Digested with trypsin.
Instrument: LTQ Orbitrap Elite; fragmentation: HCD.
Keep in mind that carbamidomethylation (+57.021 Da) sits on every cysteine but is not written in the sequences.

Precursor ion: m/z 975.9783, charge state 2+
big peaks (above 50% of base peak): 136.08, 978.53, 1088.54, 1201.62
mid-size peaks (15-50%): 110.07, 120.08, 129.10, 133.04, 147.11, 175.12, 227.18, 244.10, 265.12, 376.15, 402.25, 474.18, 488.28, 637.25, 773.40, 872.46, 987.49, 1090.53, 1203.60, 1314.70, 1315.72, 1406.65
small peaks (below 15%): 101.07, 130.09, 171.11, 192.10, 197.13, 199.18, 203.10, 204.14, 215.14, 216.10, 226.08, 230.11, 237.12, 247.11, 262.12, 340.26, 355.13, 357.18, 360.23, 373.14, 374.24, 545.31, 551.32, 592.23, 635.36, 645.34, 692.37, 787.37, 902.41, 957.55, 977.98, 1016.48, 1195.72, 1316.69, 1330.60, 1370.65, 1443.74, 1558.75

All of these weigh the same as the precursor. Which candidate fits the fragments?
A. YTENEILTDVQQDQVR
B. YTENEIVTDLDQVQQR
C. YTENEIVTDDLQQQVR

Option A. Matched b and y ions: 12 for A, 7 for B and 7 for C.

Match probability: 99%
Matched peaks:
y1+	175.12
y3+	402.25
y5+	645.34
y6+	773.40
y7+	872.46
y8+	987.49
y9+	1088.54
y10+	1201.62
y11+	1314.70
y12+	1443.74
b2+	265.12
b5+	637.25
b2-H2O+	247.11
b3-H2O+	376.15
a2+	237.12
ENE-H2O internal	355.13
NEI internal	357.18
ENE internal	373.14
TENE internal	474.18
immonium Q	101.07
immonium Y	136.08